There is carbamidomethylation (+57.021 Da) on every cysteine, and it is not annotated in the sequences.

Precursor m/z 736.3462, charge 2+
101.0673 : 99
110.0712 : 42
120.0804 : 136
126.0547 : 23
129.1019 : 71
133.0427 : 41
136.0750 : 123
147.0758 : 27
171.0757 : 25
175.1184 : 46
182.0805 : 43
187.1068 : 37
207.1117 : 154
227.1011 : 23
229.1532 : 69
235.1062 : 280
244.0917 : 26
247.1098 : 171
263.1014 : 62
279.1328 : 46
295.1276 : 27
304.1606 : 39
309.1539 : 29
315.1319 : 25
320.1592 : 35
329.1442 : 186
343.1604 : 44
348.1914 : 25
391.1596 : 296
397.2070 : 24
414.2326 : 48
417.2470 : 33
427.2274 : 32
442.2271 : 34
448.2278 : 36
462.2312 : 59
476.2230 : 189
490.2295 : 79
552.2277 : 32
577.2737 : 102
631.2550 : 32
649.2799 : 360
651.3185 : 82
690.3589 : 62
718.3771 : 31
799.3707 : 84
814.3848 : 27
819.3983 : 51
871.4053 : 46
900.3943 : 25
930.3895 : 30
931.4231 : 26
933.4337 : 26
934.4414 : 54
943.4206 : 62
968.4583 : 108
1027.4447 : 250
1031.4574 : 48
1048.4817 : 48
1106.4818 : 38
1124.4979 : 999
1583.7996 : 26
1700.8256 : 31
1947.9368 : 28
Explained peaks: 182.08 [y1], 552.23 [y5], 649.28 [y6], 930.39 [y9], 1027.44 [y10], 1124.50 [y11], 235.11 [b2], 348.19 [b3], 1106.48 [y11-H2O], 427.23 [b4-H2O], 207.11 [a2], 227.10 [internal PE], 476.22 [internal PPSGH], 110.07 [imm(H)], 136.08 [imm(Y)]
Top candidate: AYIPPSGHPPESGY (very strong)
Modified residues: none
Chemical formula: C68H94N16O21
Calculated mass: 1470.6779 Da
Protein match: Lipoma-preferred partner homolog (Lpp, Q8BFW7)
Residues: 275-288
Neutral mass: 1470.678 Da
Order taken from the database: A1-Y2, S6-H8, P10-G13

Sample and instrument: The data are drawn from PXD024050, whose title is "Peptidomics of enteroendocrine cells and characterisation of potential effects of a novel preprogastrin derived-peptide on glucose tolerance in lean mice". Sample species: Mus musculus. Protease: none. Instrument | Q Exactive.